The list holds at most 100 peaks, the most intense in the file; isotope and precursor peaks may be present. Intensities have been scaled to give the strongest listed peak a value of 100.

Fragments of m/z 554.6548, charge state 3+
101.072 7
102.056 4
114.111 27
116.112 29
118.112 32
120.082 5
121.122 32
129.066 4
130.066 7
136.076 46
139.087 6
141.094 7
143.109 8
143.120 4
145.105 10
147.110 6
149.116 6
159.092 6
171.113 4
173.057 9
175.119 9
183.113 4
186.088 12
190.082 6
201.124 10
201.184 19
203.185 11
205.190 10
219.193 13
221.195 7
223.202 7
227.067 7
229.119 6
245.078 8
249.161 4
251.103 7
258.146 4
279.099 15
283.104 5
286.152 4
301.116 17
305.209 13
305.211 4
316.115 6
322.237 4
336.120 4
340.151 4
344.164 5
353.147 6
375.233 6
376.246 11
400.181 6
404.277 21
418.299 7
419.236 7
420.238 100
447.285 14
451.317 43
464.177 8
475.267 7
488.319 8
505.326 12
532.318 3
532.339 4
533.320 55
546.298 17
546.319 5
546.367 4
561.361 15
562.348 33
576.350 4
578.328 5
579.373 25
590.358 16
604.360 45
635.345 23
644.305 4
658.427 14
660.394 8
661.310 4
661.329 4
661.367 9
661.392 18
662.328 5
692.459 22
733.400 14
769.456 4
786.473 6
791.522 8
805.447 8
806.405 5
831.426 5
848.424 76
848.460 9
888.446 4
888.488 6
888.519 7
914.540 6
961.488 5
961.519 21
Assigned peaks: {"175.12": "y(1) +R", "375.23": "y(3) +LS", "488.32": "y(4) +L", "658.43": "y(6) +GL", "786.47": "y(7) +Q", "914.54": "y(9) +GA", "376.25": "b(1) +(itraq8)-A", "447.29": "b(2) +A", "578.33": "b(3) +M", "635.35": "b(4) +G", "805.45": "b(6) +LG", "769.46": "y(7)-NH3", "305.21": "tag ion", "114.11": "reporter", "116.11": "reporter", "118.11": "reporter", "121.12": "reporter"}
Possible peptides:
1) (itraq8)-AAMGLGAQGLLLSR, probability 90%
Formula: C65[13C]7H128N21[15N]O20S; Calculated mass: 1660.9601 Da; Precursor mass error: -10.5 ppm; Backbone bonds with an ion: 11 of 13; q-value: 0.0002; Protein's organism: Felis catus; Measured neutral mass: 1660.943 Da

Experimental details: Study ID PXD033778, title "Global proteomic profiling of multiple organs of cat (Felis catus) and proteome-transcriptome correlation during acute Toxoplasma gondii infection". The material is from Felis catus. Experimental condition: time: 7 days post-infection. Digestion was done with trypsin. What were the spectra measured on? TripleTOF 5600.